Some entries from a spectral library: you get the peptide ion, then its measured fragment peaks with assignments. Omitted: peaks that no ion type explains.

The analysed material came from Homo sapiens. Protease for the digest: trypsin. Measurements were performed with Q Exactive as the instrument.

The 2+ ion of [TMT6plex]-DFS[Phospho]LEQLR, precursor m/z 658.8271
mz[112.087]=0.145 = R-17 immonium
mz[120.081]=0.429 = F immonium
mz[158.092]=0.297 = y1-17
mz[175.119]=0.721 = y1
mz[230.170]=0.545 = intact tag
mz[271.176]=0.131 = y2-17
mz[345.197]=0.470 = b1
mz[416.261]=0.256 = y3
mz[492.264]=0.160 = b2
mz[561.286]=0.347 = b3-98
mz[609.837]=1.000 = precursor-98(2+)
mz[674.370]=0.397 = b4-98
mz[727.409]=0.108 = y6-98
mz[803.411]=0.373 = b5-98
mz[874.477]=0.444 = y7-98
mz[931.468]=0.237 = b6-98
Confidence: near certain, 99%

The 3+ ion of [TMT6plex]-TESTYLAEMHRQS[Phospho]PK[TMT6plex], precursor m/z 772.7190
mz[110.071]=0.231 = H immonium
mz[136.075]=0.091 = Y immonium
mz[230.170]=1.000 = intact tag
mz[303.222]=0.067 = a1
mz[331.217]=0.096 = b1
mz[376.275]=0.252 = y1
mz[460.259]=0.122 = b2
mz[473.327]=0.511 = y2
mz[542.349]=0.075 = y3-98
mz[547.290]=0.085 = b3
mz[547.806]=0.064 = y7-98(2+)
mz[648.338]=0.160 = b4
mz[670.410]=0.071 = y4-98
mz[740.058]=0.159 = precursor-98(3+)
mz[783.402]=0.073 = a5
mz[811.401]=0.240 = b5
mz[924.484]=0.158 = b6
mz[995.520]=0.151 = b7
mz[1124.562]=0.175 = b8
Confidence: near certain, 99%

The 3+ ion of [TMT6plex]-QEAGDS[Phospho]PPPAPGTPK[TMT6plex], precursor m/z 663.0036
mz[155.081]=0.218 = internal PG
mz[195.112]=0.085 = internal PP
mz[230.170]=0.826 = intact tag
mz[237.167]=0.146 = y2(2+)
mz[256.128]=0.093 = internal PGT
mz[266.149]=0.087 = internal PPA
mz[330.233]=0.069 = a1
mz[358.228]=0.159 = b1
mz[376.275]=0.399 = y1
mz[473.327]=1.000 = y2
mz[487.270]=0.249 = b2
mz[558.307]=0.251 = b3
mz[574.375]=0.060 = y3
mz[615.328]=0.272 = b4
mz[631.396]=0.116 = y4
mz[710.438]=0.063 = y5-18
mz[728.448]=0.444 = y5
mz[730.355]=0.124 = b5
mz[799.376]=0.642 = b6-98
mz[896.430]=0.216 = b7-98
Confidence: near certain, 99%